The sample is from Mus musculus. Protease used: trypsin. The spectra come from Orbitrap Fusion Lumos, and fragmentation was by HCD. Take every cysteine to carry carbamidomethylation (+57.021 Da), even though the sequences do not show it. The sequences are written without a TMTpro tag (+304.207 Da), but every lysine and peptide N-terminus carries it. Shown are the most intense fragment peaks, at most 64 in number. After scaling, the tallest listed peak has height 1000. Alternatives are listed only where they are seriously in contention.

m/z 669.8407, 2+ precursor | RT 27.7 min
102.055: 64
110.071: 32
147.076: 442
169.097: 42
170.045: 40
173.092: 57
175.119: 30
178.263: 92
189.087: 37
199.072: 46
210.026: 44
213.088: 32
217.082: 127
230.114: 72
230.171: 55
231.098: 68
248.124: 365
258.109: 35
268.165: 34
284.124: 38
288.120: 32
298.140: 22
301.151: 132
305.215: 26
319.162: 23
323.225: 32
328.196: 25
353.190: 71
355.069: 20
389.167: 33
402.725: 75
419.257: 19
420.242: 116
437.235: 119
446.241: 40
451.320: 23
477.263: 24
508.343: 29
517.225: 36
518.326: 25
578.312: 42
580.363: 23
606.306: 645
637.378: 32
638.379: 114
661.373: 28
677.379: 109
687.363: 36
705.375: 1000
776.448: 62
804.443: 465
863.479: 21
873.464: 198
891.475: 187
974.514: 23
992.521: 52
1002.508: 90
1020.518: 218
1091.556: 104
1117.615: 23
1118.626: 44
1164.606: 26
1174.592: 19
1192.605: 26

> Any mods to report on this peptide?
The answer is no.

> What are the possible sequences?
DGEVVSEATQ
Probability: 99%

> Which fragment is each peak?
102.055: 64 Imm-E
110.071: 32 ?
147.076: 442 y1
169.097: 42 ?
170.045: 40 ?
173.092: 57 internal-AT
175.119: 30 ?
178.263: 92 ?
189.087: 37 internal-SE-CO
199.072: 46 internal-SE-H2O
210.026: 44 ?
213.088: 32 ?
217.082: 127 internal-SE
230.114: 72 y2-H2O
230.171: 55 ?
231.098: 68 y2-NH3
248.124: 365 y2
258.109: 35 ?
268.165: 34 ?
284.124: 38 ?
288.120: 32 internal-SEA
298.140: 22 ?
301.151: 132 y3-H2O
305.215: 26 cleaved tag
319.162: 23 y3
323.225: 32 ?
328.196: 25 ?
353.190: 71 ?
355.069: 20 ?
389.167: 33 internal-SEAT
402.725: 75 ?
419.257: 19 ?
420.242: 116 b1
437.235: 119 ?
446.241: 40 ?
451.320: 23 ?
477.263: 24 b2
508.343: 29 ?
517.225: 36 y5-H2O
518.326: 25 ?
578.312: 42 a3
580.363: 23 ?
606.306: 645 b3
637.378: 32 ?
638.379: 114 ?
661.373: 28 ?
677.379: 109 a4
687.363: 36 b4-H2O
705.375: 1000 b4
776.448: 62 a5
804.443: 465 b5
863.479: 21 a6
873.464: 198 b6-H2O
891.475: 187 b6
974.514: 23 ?
992.521: 52 a7
1002.508: 90 b7-H2O
1020.518: 218 b7
1091.556: 104 b8
1117.615: 23 ?
1118.626: 44 ?
1164.606: 26 a9
1174.592: 19 b9-H2O
1192.605: 26 b9

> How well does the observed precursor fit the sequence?
Theoretical m/z 669.8390; mass error +2.5 ppm.